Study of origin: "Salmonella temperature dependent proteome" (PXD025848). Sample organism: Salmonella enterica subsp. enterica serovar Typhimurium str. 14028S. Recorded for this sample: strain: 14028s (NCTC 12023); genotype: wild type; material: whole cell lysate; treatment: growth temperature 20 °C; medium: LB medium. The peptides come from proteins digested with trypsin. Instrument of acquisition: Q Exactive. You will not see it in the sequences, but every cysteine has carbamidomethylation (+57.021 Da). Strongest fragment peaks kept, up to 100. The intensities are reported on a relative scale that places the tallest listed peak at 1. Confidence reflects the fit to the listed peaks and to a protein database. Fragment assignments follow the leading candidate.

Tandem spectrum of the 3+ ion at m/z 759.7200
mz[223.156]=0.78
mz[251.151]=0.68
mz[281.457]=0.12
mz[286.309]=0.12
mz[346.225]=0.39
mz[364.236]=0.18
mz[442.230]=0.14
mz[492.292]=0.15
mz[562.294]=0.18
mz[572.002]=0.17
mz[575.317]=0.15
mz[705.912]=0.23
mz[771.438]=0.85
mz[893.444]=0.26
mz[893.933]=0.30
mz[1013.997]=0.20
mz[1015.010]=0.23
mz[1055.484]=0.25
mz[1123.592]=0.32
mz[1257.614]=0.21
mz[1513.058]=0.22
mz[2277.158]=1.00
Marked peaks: 223.156 is a2; 251.151 is b2; 346.225 is b3-H2O; 364.236 is b3; 492.292 is b4; 562.294 is y11++; 575.317 is y5; 771.438 is y7; 893.444 is y17++; 1013.997 is y19++; 1055.484 is b9; 1123.592 is y11; 2277.158 is precursor
Rank 1: HIIQGPMYDVSGAHPVNVTNK (90%)
Precursor error: +0.4 ppm
Share of listed intensity explained: 76%
Bonds covered: 7 of 20
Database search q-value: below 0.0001
Residues whose order the peaks leave open: H1-I2, G5-D9, S11-H14, P15-V16, N17-K21